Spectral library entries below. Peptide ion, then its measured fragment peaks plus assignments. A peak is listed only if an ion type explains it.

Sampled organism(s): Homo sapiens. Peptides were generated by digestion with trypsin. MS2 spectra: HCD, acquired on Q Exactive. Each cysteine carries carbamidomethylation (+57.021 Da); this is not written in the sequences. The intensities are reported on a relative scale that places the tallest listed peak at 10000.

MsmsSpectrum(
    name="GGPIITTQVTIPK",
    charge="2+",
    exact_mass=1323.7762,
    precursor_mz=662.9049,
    mzs=np.array([101.073, 129.104, 130.088, 147.115, 212.106, 244.169, 297.195, 325.192, 357.253, 410.283, 438.274, 458.301, 786.465, 887.532, 1000.612]),
    intensities=np.array([1015, 2988, 713, 2015, 3484, 10000, 3880, 2806, 442, 885, 713, 474, 770, 3245, 2752]),
    label=["imm. Q", "y1-H2O", "y1-NH3", "y1", "b3", "y2", "a4", "b4", "y3", "a5", "b5", "y4", "y7", "y8", "y9"]
)
How sure: 99%

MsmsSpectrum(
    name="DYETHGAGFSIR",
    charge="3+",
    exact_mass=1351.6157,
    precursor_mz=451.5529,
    mzs=np.array([102.056, 110.073, 120.082, 136.077, 158.096, 175.121, 251.105, 288.207, 375.238, 422.728, 473.256, 528.768, 537.777, 562.300, 579.330, 650.366, 707.395]),
    intensities=np.array([2162, 5598, 8028, 6859, 1012, 5906, 10000, 1629, 1622, 3839, 1661, 2845, 1046, 1082, 2389, 1337, 5878]),
    label=["imm. E", "imm. H", "imm. F", "imm. Y", "y1-NH3", "y1", "a2", "y2", "y3", "y8(2+)", "y9(2+)", "y10-H2O(2+)", "y10(2+)", "y5-NH3", "y5", "y6", "y7"]
)
How sure: 99%

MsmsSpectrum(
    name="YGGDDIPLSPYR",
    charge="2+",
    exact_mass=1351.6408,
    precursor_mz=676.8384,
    mzs=np.array([136.077, 175.121, 221.096, 393.150, 435.245, 508.172, 522.276, 635.354, 732.414, 845.485, 960.520, 1132.568, 1189.597]),
    intensities=np.array([4795, 1287, 910, 787, 1052, 1356, 913, 529, 10000, 941, 739, 524, 925]),
    label=["imm. Y", "y1", "b2", "b4", "y3", "b5", "y4", "y5", "y6", "y7", "y8", "y10", "y11"]
)
How sure: 99%